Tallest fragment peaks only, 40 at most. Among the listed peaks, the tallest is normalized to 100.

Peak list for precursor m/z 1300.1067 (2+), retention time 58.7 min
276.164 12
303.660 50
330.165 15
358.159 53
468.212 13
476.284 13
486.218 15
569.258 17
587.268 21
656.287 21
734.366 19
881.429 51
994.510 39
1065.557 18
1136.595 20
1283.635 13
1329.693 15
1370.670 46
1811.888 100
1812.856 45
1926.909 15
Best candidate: [Acetyl]-SDLQTSNPNTESFAALFEESLTR (very high)
Molecular formula: C111H171N29O43
Mass error: -3.7 ppm
Matched intensity: 78%
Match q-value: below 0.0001
Neutral mass: 2598.199 Da
Residues whose order the peaks leave open: S1-L3, S6-N7, P8-E11, S12-F13, S20-L21, T22-R23
Labelled peaks:
y2	276.164
y4	476.284
y6	734.366
y7	881.429
y8	994.510
y9	1065.557
y10	1136.595
y12	1370.670
y16	1811.888
b3	358.159
b4	486.218
b5	587.268
b4-H2O	468.212
b5-H2O	569.258
b6-H2O	656.287
a3	330.165

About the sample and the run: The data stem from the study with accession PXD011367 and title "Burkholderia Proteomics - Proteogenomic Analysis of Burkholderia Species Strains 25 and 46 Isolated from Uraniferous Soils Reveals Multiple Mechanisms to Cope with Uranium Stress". The sample was prepared from Burkholderia sp. H5.7(2011). Sample conditions: strain: SRS-46; genome: SAMN08567954; material: cells; treatment: uranyl nitrate; dose: 1000 µM uranium; time: 1 day; medium: 4 M medium with 0.04% yeast extract. Cleavage enzyme: trypsin. Instrument of acquisition: Q Exactive.